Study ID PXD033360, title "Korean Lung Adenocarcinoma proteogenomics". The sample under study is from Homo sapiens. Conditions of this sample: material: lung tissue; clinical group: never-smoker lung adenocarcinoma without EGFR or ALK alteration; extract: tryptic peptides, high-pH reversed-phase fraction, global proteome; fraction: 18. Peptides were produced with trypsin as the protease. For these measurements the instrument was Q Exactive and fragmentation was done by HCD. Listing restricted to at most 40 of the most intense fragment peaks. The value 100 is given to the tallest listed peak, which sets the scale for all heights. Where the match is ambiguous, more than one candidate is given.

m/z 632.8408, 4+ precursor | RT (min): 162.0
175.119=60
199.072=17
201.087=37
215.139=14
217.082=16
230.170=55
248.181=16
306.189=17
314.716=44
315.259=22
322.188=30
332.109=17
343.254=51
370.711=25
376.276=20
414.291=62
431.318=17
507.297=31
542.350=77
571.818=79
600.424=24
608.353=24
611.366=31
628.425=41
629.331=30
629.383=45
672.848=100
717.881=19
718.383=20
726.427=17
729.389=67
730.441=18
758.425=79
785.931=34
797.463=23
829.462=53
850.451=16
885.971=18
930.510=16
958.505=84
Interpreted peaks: 175.12 -> y1 +R; 628.43 -> y5; 314.72 -> y5++; 507.30 -> y9++; 571.82 -> y10++ +E; 629.33 -> y11++ +D; 672.85 -> y12++ +S; 729.39 -> y13++ +I; 785.93 -> y14++ +L; 850.45 -> y15++ +E; 885.97 -> y16++ +A; 343.25 -> b1 +[TMT6plex]-I; 414.29 -> b2 +A; 542.35 -> b3 +Q; 629.38 -> b4 +S; 758.43 -> b5 +E; 829.46 -> b6 +A; 958.51 -> b7 +E; 726.43 -> y6-NH3; 797.46 -> y7-NH3; 611.37 -> b4-H2O; 315.26 -> a1; 930.51 -> a7; 199.07 -> internal SE-H2O; 201.09 -> internal EA; 217.08 -> internal SE; 332.11 -> internal SDE; 230.17 -> cleaved tag
Candidate sequences:
1. [TMT6plex]-IAQSEAELISDEAQADLALRR (firm, 99%)
Calculated monoisotopic mass: 2527.3445 Da
Precursor mass error: -4.1 ppm
Intensity explained: 83%
Backbone bonds with an ion: 14 of 20
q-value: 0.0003
Protein: Unconventional myosin-VI (MYO6, Q9UM54)
Protein's organism: Homo sapiens
Observed mass: 2527.334 Da
Residues the ladder does not order: A13-D16, L17-R20